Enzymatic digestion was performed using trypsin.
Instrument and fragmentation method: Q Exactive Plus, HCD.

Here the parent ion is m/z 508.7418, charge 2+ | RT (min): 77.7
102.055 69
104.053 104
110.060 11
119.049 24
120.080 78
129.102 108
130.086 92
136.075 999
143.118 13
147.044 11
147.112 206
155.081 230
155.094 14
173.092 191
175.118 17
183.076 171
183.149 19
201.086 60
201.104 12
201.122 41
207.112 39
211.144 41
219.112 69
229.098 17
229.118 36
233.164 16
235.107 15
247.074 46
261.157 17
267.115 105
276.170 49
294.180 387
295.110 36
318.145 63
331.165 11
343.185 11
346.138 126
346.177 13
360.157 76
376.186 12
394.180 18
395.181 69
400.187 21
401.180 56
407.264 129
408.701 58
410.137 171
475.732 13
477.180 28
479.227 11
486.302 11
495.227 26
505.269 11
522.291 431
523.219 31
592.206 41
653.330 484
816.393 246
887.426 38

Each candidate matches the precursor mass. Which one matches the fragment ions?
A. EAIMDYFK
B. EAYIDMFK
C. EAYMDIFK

The answer is C.

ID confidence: confident
Peak labels:
147.112	y1
294.180	y2
407.264	y3
522.291	y4
653.330	y5
816.393	y6
408.701	y6²⁺
887.426	y7
201.086	b2
129.102	y1-H2O
130.086	y1-NH3
276.170	y2-H2O
505.269	y4-NH3
400.187	y6-NH3²⁺
183.076	b2-H2O
346.138	b3-H2O
477.180	b4-H2O
592.206	b5-H2O
102.055	a1
173.092	a2
201.122	int(DI-CO)
207.112	int(AY-CO)
229.118	int(DI)
233.164	int(IF-CO)
235.107	int(AY)
247.074	int(MD)
261.157	int(IF)
267.115	int(YM-CO)
295.110	int(YM)
360.157	int(MDI)
376.186	int(DIF)
410.137	int(YMD)
523.219	int(YMDI)
104.053	M immonium
120.080	F immonium
136.075	Y immonium